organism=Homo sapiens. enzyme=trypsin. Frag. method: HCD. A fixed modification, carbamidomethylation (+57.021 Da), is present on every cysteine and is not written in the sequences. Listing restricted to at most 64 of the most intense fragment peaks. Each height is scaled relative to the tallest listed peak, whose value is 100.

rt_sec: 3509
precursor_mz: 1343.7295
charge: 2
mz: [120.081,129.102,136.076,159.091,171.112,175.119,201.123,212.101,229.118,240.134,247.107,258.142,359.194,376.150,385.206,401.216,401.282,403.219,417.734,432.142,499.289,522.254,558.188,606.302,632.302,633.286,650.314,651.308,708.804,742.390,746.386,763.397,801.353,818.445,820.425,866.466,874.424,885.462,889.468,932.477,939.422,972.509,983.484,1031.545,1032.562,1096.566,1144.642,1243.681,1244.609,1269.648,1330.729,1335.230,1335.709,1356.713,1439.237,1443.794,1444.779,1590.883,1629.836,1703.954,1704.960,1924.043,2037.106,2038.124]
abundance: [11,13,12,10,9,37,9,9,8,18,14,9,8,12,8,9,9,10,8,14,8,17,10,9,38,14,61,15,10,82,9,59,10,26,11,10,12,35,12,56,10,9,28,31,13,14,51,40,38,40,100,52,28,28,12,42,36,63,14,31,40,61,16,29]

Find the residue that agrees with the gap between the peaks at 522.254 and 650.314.
The separation is 128.060, consistent with glutamine (Q) at residue mass 128.059.

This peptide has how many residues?
The peptide is 23 residues long.

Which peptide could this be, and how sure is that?
YTEKQIGYLFISVLVNSNSELIR
Posterior probability: 0.99

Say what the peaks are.
1330.729 is y12; 1590.883 is y14; 650.314 is b5; 1924.043 is y17; 763.397 is b6; 932.477 is y8; 1335.230 is p-NH3++; 1144.642 is y10; 1443.794 is y13; 1243.681 is y11; 1704.960 is y15 M+1; 632.302 is b5-H2O; 175.119 is y1; 1703.954 is y15; 1031.545 is y9; 2038.124 is y18 M+1; 983.484 is b8; 1356.713 is b11; 818.445 is y7; 240.134 is int. EK-H2O; 522.254 is b4; 2037.106 is y18; 247.107 is b2-H2O; 1096.566 is b9; 633.286 is b5-NH3; 136.076 is imm Y; 376.150 is b3-H2O; 820.425 is b7; 120.081 is imm F; 401.282 is y3; 201.123 is int. IS; 171.112 is int. IG; 258.142 is int. EK; 499.289 is int. EKQI; 359.194 is int. TEK

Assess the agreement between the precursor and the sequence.
The theoretical value, m/z 1343.7262, yields a relative error of +2.5 ppm.

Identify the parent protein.
AP-2 complex subunit alpha-1 (AP2A1, O95782), residues 88 to 110 (other genes whose proteins hold it: 1).